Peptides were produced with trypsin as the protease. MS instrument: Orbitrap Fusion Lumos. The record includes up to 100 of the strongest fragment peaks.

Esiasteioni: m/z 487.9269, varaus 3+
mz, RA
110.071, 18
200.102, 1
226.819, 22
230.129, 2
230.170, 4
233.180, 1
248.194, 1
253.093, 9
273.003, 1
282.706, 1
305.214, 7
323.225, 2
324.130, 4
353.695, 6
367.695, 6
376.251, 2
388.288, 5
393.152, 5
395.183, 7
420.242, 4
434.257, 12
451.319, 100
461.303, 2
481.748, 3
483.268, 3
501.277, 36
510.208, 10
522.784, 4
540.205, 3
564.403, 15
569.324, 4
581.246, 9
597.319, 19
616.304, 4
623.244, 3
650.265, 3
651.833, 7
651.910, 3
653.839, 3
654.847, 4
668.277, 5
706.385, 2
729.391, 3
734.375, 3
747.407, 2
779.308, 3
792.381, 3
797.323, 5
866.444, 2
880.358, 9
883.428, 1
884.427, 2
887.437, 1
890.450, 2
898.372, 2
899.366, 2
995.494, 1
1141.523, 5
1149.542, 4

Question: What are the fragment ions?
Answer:
- y1+, 451.319
- y2+, 564.403
- y2++, 282.706
- b3+, 395.183
- b4+, 510.208
- b5+, 581.246
- b6+, 668.277
- b7+, 797.323
- b8+, 898.372
- b6-H2O+, 650.265
- b7-H2O+, 779.308
- b8-H2O+, 880.358
- a2+, 230.129
- int. HD, 253.093
- int. HDA, 324.130
- H immonium, 110.071
- cleaved tag, 305.214

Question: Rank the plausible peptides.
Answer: {"AWHDASETIK[TMTpro]": "very high"}

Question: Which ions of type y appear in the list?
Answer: y1 and y2.

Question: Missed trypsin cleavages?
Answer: It has none.